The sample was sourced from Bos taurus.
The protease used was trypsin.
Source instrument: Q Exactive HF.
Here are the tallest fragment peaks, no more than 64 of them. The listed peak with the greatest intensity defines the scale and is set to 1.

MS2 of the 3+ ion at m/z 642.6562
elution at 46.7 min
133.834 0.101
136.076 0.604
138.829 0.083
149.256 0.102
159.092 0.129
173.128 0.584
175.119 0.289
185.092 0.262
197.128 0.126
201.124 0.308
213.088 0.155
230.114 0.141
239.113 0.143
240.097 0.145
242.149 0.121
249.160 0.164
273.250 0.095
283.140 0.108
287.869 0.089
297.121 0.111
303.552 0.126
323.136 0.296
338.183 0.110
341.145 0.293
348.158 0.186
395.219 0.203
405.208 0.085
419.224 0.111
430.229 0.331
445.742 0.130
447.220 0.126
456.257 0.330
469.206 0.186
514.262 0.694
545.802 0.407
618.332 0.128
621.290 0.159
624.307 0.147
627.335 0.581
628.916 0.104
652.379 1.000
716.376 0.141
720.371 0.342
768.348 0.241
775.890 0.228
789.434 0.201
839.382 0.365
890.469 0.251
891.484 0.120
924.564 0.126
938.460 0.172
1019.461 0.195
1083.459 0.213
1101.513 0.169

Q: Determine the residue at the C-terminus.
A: Arginine, written R.

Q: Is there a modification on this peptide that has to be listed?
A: No reportable modification.

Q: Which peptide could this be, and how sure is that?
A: {"ETQQWYTVTHPVPSPR": 0.99}

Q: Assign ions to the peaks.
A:
m/z 136.076: immonium Y
m/z 159.092: immonium W
m/z 173.128: int TV-CO
m/z 175.119: y1
m/z 185.092: int PS
m/z 197.128: int PV
m/z 201.124: int TV
m/z 213.088: b2-H2O
m/z 230.114: int TQ
m/z 239.113: int TH
m/z 338.183: int VTH
m/z 341.145: b3-H2O
m/z 395.219: y7++
m/z 445.742: y8++
m/z 456.257: y4
m/z 469.206: b4-H2O
m/z 545.802: y10++
m/z 618.332: y11-H2O++
m/z 627.335: y11++
m/z 652.379: y6
m/z 720.371: y12++
m/z 775.890: y13-NH3++
m/z 789.434: y7
m/z 890.469: y8
m/z 1019.461: b8-NH3